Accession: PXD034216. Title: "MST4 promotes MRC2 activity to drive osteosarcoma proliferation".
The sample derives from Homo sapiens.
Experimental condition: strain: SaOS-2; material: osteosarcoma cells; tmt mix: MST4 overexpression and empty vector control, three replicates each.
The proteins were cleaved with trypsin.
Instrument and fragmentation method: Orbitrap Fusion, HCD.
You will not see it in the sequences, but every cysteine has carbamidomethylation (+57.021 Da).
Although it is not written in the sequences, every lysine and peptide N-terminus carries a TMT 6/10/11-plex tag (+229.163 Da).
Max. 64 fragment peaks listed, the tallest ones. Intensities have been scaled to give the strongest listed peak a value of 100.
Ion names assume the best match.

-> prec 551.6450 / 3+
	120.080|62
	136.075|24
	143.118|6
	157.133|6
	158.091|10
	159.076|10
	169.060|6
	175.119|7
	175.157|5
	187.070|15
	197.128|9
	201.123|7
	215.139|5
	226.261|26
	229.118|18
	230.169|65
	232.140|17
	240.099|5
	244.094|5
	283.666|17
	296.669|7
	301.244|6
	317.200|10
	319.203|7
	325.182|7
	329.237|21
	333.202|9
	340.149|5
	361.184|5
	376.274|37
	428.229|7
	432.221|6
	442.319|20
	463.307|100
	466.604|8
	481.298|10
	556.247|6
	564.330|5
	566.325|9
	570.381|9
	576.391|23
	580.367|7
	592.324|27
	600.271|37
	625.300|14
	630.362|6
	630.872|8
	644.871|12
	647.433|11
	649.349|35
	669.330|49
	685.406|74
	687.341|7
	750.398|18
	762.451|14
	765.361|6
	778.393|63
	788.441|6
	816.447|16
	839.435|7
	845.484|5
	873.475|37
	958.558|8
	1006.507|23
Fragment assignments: 120.080 is F immonium; 230.169 is tag ion; 317.200 is b1; 376.274 is y1; 463.307 is y2; 564.330 is a3; 576.391 is y3; 592.324 is b3; 647.433 is y4; 649.349 is b4; 750.398 is a5; 762.451 is y5; 778.393 is b5; 873.475 is b6-H2O; 1006.507 is b7
Top candidate: SFQGEIDALSK
Match confidence: 99%
Modified residues: only the fixed ones | Formula: C68[13C]8H123N15[15N]2O23 | Calculated monoisotopic mass: 1651.9187 Da | Organism: Homo sapiens | Order taken from the database: F2-Q3